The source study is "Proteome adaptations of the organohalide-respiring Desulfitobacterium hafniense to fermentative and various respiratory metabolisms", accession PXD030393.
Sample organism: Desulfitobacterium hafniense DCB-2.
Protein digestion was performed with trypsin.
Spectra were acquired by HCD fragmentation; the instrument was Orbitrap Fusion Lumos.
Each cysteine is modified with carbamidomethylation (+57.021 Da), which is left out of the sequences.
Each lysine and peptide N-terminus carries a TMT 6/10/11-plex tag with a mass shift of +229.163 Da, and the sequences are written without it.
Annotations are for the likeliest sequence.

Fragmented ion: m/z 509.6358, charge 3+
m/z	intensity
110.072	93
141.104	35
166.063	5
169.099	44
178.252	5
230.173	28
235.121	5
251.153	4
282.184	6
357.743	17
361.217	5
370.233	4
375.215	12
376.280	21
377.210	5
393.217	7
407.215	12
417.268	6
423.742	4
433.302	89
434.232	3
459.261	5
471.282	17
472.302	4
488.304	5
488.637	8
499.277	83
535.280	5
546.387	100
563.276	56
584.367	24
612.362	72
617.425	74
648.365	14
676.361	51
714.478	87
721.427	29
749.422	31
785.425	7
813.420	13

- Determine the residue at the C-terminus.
  That is lysine (K).

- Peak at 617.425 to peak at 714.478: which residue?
  Spacing 97.053 -> proline (P), residue mass 97.053.

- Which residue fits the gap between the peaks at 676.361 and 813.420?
  Gap of 137.059 observed, consistent with residue mass 137.059 for histidine (H).

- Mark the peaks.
  110.072 -> imm(H); 141.104 -> internal PA-CO; 169.099 -> internal PA; 230.173 -> tag ion; 235.121 -> internal HP; 251.153 -> internal IH; 282.184 -> internal PAL; 357.743 -> y5 2+; 370.233 -> b2-CH4SO; 376.280 -> y1; 377.210 -> b1; 407.215 -> b5 2+; 433.302 -> y2; 434.232 -> b2; 488.304 -> precursor-CH4SO 3+; 488.637 -> precursor-CH4SO 3+ isotope; 499.277 -> b3-CH4SO; 535.280 -> a3; 546.387 -> y3; 563.276 -> b3; 612.362 -> b4-CH4SO; 617.425 -> y4; 648.365 -> a4; 676.361 -> b4; 714.478 -> y5; 749.422 -> b5-CH4SO; 785.425 -> a5; 813.420 -> b5

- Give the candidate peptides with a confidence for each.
  M(+15.99)GEIHPALGK
Match confidence: near certain, 99%